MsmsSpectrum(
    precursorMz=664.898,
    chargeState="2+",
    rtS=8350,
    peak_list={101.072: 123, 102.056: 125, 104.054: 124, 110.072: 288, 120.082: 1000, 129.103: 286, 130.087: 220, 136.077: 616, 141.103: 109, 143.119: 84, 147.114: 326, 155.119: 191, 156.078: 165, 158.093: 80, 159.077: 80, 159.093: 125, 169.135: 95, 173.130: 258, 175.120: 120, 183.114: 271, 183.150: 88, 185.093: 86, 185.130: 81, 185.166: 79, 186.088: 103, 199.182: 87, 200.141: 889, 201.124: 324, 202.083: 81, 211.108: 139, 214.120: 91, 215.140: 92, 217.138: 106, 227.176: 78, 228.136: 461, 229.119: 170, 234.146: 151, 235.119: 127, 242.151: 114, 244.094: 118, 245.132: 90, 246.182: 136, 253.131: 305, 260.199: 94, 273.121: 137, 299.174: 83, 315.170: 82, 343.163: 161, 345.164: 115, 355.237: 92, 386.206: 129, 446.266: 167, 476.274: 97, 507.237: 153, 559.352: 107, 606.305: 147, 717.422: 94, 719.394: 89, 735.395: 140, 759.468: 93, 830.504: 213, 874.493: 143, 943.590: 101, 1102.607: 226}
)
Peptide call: LSNALLQLLESK (almost certain)
PTMs: none
Theoretical neutral mass: 1327.7711 Da
Intensity explained: 25%
Cleavages seen: 8 of 11
Peak annotations: y1 147.114, y2 234.146, y4 476.274, y6 717.422, y7 830.504, y8 943.590, b2 201.124, b3 315.170, b4 386.206, y1-H2O 129.103, y1-NH3 130.087, b2-H2O 183.114, a2 173.130, immonium Q 101.072, immonium E 102.056
Apparently also in the isolation window: NLDLDSIIAEVK, 2+, precursor 665.37. Ions: b2 228.136, y2 246.182, b3 343.163, y4 446.266, y5 559.352, y7 759.468, y8 874.493, y10 1102.607

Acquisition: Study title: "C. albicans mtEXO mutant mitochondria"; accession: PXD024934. Organism: Candida albicans. Experimental condition: material: isolated mitochondria; extract: FASP trypsin digest. Proteins were digested with trypsin. Spectra were recorded on LTQ Orbitrap Elite using HCD fragmentation.